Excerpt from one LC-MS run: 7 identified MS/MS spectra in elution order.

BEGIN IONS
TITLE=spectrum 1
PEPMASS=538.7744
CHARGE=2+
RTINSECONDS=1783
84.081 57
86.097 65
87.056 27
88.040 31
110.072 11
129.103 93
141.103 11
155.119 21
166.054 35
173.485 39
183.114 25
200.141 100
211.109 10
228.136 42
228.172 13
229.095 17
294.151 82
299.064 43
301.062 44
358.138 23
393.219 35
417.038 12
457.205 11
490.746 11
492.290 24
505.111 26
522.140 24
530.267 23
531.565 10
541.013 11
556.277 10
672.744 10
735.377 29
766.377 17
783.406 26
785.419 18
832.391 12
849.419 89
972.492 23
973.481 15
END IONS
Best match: NLNNEVVKM(ox)
Confidence: 99%
Not ruled out: none in contention
Intensity explained: 62% | Backbone bonds with an ion: 6 of 8 | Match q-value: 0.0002 | Protein match: Serum response factor-binding protein 1 (SRFBP1, Q8NEF9) | Position in protein: 8-16 | Protein's organism: Homo sapiens | Observed mass: 1075.534 Da
Peak annotations:
K-NH3 immonium: 84.081
L/I immonium: 86.097
a1: 87.056
y1: 166.054
a2: 200.141
b2-NH3: 211.109
b2: 228.136
internal-VK: 228.172
internal-NN: 229.095
y2: 294.151
internal-NNE: 358.138
y3: 393.219
internal-NNEV: 457.205
y4: 492.290
prec-NH3++: 530.267
y6: 735.377
b7-NH3: 766.377
b7: 783.406
y7-CH4SO: 785.419
y7-NH3: 832.391
y7: 849.419

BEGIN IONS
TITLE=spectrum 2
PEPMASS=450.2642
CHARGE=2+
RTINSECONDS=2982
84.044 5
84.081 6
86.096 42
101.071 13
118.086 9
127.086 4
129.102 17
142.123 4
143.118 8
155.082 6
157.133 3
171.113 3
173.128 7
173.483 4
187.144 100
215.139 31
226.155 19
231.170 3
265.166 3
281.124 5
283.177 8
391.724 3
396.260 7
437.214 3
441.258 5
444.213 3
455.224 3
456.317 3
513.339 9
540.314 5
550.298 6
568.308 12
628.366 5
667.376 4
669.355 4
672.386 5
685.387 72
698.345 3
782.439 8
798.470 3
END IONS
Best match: KTLLGDGPV
Confidence: 99%
Not ruled out: none in contention
Intensity explained: 47% | Backbone bonds with an ion: 5 of 8 | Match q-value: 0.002 | Protein match: Rho GDP-dissociation inhibitor 2 (ARHGDIB, P52566) | Position in protein: 50-58 | Protein's organism: Homo sapiens | Observed mass: 898.514 Da
Peak annotations:
K-NH3 immonium: 84.081
L/I immonium: 86.096
y1: 118.086
internal-GP-CO: 127.086
internal-LG-CO: 143.118
internal-GP: 155.082
internal-LG: 171.113
y2: 215.139
b8++: 391.724
prec-H2O++: 441.258
y5: 444.213
b4: 456.317
b5: 513.339
b6: 628.366
b7-H2O: 667.376
b7: 685.387
b8: 782.439

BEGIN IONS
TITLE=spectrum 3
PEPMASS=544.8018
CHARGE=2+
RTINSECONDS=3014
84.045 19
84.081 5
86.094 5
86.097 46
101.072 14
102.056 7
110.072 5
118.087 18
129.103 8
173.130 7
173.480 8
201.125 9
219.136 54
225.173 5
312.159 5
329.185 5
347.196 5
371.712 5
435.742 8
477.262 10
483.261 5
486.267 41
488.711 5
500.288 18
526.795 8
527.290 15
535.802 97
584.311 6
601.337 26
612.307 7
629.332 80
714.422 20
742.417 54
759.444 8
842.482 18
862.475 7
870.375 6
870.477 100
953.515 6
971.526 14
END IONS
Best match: RLTEELQTV
Confidence: 99%
Not ruled out: none in contention
Intensity explained: 87% | Backbone bonds with an ion: 5 of 8 | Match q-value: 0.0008 | Protein match: Podocalyxin (PODXL, O00592) | Position in protein: 495-503 | Protein's organism: Homo sapiens | Observed mass: 1087.589 Da
Peak annotations:
E-H2O immonium: 84.045
L/I immonium: 86.097
Q immonium: 101.072
E immonium: 102.056
y1: 118.087
y2-H2O: 201.125
y2: 219.136
y3-H2O: 329.185
y3: 347.196
b6++: 371.712
b7++: 435.742
b8-H2O++: 477.262
b4-NH3: 483.261
b8++: 486.267
b4: 500.288
prec-H2O++: 535.802
a5: 601.337
b5-NH3: 612.307
b5: 629.332
a6: 714.422
b6: 742.417
a7: 842.482
b7: 870.477
b8-H2O: 953.515
b8: 971.526

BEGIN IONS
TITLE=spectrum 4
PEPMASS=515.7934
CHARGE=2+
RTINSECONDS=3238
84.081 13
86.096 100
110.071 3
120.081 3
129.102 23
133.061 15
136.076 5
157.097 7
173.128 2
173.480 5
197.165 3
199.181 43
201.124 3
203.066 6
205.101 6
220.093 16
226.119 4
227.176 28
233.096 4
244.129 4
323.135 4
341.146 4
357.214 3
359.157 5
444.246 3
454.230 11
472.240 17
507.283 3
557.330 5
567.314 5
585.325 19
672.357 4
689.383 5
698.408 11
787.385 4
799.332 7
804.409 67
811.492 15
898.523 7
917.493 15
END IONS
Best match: ILDDKLISN
Confidence: 99%
Not ruled out: none in contention
Intensity explained: 82% | Backbone bonds with an ion: 7 of 8 | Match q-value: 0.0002 | Protein match: Double-strand-break repair protein rad21 homolog (RAD21, O60216) | Position in protein: 228-236 | Protein's organism: Homo sapiens | Observed mass: 1029.572 Da
Peak annotations:
K-NH3 immonium: 84.081
L/I immonium: 86.096
y1: 133.061
internal-IS-CO: 173.128
a2: 199.181
internal-IS: 201.124
y2-NH3: 203.066
y2: 220.093
b2: 227.176
internal-DK: 244.129
internal-DKL: 357.214
internal-DDK: 359.157
internal-LDDK: 472.240
prec-NH3++: 507.283
y5-NH3: 557.330
b5-H2O: 567.314
b5: 585.325
y6-NH3: 672.357
y6: 689.383
b6: 698.408
y7-NH3: 787.385
y7: 804.409
b7: 811.492
b8: 898.523
y8: 917.493

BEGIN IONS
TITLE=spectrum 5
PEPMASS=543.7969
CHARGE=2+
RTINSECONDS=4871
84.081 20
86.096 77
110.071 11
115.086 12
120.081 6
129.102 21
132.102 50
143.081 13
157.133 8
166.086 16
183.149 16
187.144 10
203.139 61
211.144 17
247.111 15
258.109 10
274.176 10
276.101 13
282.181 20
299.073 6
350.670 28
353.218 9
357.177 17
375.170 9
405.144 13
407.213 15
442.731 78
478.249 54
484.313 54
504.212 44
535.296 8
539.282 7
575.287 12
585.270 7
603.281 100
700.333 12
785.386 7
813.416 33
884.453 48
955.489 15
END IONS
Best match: VM(ox)QEVPLAAL
Confidence: 99%
Not ruled out: none in contention
Intensity explained: 71% | Backbone bonds with an ion: 8 of 9 | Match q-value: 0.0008 | Protein match: Hydroxymethylglutaryl-CoA lyase, mitochondrial (HMGCL, P35914) | Position in protein: 221-230 | Protein's organism: Homo sapiens | Observed mass: 1085.579 Da
Peak annotations:
L/I immonium: 86.096
internal-AA-CO: 115.086
y1: 132.102
internal-AA: 143.081
internal-PL-CO: 183.149
y2: 203.139
internal-PL: 211.144
b2: 247.111
internal-QE: 258.109
y3: 274.176
internal-M(ox)Q: 276.101
internal-PLA: 282.181
internal-PLAA: 353.218
internal-QEV: 357.177
b3: 375.170
internal-M(ox)QE: 405.144
y5: 484.313
b4: 504.212
b5-CH4SO: 539.282
a5: 575.287
b5-H2O: 585.270
b5: 603.281
b6: 700.333
b7: 813.416
b8: 884.453
b9: 955.489

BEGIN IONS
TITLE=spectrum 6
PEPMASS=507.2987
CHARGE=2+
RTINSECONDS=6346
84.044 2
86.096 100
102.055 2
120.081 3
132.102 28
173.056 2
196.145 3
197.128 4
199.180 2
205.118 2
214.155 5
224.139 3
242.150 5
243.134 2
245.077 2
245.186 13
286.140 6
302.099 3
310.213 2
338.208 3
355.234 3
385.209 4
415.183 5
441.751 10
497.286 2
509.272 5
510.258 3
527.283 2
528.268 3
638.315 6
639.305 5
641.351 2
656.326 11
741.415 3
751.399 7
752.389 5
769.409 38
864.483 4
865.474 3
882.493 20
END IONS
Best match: QLLGDELLL
Confidence: 99%
Not ruled out: none in contention
Intensity explained: 89% | Backbone bonds with an ion: 6 of 8 | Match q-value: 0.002 | Protein match: Protein FAM131A (FAM131A, Q6UXB0) | Position in protein: 274-282 | Protein's organism: Homo sapiens | Observed mass: 1012.583 Da
Peak annotations:
E-H2O immonium: 84.044
L/I immonium: 86.096
E immonium: 102.055
y1: 132.102
internal-GD: 173.056
a2: 214.155
b2-H2O: 224.139
b2: 242.150
internal-EL: 243.134
internal-DE: 245.077
y2: 245.186
internal-LGD: 286.140
internal-GDE: 302.099
b3-NH3: 338.208
b3: 355.234
internal-LGDE: 415.183
b5-H2O: 509.272
b5-NH3: 510.258
b5: 527.283
b6-H2O: 638.315
b6-NH3: 639.305
y6-H2O: 641.351
b6: 656.326
a7: 741.415
b7-H2O: 751.399
b7-NH3: 752.389
b7: 769.409
b8-H2O: 864.483
b8-NH3: 865.474
b8: 882.493

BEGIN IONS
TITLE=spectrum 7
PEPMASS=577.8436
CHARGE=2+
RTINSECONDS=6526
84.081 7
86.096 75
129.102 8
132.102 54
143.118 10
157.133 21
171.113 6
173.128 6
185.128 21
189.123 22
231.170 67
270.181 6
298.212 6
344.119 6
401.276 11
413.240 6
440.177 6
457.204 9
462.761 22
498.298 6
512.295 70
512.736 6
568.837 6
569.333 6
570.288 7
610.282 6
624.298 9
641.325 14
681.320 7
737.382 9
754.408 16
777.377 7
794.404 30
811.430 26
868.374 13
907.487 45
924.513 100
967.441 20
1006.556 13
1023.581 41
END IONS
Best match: ALLDNNIGLVL
Confidence: 99%
Not ruled out: none in contention
Intensity explained: 74% | Backbone bonds with an ion: 8 of 10 | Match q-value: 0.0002 | Protein match: Clustered mitochondria protein homolog (CLUH, O75153) | Position in protein: 1104-1114 | Protein's organism: Homo sapiens | Observed mass: 1153.673 Da
Peak annotations:
L/I immonium: 86.096
y1: 132.102
internal-IG-CO: 143.118
a2: 157.133
internal-IG: 171.113
b2: 185.128
y2: 231.170
internal-GLV: 270.181
b3: 298.212
internal-DNN: 344.119
y4: 401.276
b4: 413.240
internal-LDNN: 457.204
prec-H2O++: 568.837
prec-NH3++: 569.333
b6-NH3: 624.298
b6: 641.325
b7-NH3: 737.382
b7: 754.408
b8-NH3: 794.404
b8: 811.430
b9-NH3: 907.487
b9: 924.513
b10-NH3: 1006.556
b10: 1023.581

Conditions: In terms of species, the sample is from Homo sapiens. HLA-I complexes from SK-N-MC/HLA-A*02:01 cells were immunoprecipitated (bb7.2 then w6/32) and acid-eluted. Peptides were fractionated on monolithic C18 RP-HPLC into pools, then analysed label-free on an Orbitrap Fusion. Sample conditions: run type: fraction series; strain: SK-N-MC expressing HLA-A*02:01; material: cells; health: Ewing sarcoma; treatment: interferon gamma; dose: 100 IU/mL; time: 24 h; extract: HLA class I peptides (bb7.2 immunoprecipitation); fraction: 6. Peptides analyzed as is, no protease digest. These are HCD spectra acquired on Orbitrap Fusion.